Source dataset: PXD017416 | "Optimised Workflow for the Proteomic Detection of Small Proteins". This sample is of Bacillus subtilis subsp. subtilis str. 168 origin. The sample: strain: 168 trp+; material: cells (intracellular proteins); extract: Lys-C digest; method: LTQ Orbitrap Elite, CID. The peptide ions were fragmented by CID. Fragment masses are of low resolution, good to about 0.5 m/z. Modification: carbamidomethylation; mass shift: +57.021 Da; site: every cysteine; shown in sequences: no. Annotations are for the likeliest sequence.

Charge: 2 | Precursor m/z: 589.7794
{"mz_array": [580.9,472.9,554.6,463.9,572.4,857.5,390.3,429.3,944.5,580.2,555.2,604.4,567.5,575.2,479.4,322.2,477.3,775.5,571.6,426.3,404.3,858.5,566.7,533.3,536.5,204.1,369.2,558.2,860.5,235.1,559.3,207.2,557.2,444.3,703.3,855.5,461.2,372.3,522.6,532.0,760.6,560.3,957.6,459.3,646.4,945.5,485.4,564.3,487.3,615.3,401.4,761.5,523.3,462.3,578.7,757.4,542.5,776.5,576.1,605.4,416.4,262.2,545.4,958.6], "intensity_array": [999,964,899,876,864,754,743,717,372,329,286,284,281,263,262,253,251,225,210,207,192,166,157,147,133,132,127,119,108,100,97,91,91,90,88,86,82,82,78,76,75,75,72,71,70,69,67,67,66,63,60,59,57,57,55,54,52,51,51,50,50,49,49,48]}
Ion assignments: y_3 at 404.3 | y_4 at 533.3 | y_5 at 604.4 | y_6 at 703.3 | y_7 at 760.6 | y_8 at 857.5 | y_8^2 at 429.3 | y_9 at 944.5 | y_9^2 at 472.9 | y_10^2 at 554.6 | b_2 at 235.1 | b_3 at 322.2 | b_6 at 575.2 | b_7 at 646.4 | b_8 at 775.5 | y_9-H2O^2 at 463.9 | b_4-H2O at 401.4 | b_5-NH3 at 459.3 | b_8-H2O at 757.4 | a_2 at 207.2 | prec-H2O^2 at 580.9 | b_6 iso1 at 576.1 | y_5 iso1 at 605.4 | b_8 iso1 at 776.5 | y_8 iso1 at 858.5 | y_9 iso1 at 945.5
Peptide call: AYSPGVAEPCK
Chance of being right: 99%
PTMs: only the fixed ones
Theoretical neutral mass: 1177.5438 Da
Mass error: +0.4 ppm
Intensity explained: 58%
Backbone bonds with an ion: 8 of 10
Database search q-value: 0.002
Protein: Bifunctional malic/malolactic enzyme (ytsJ, O34962)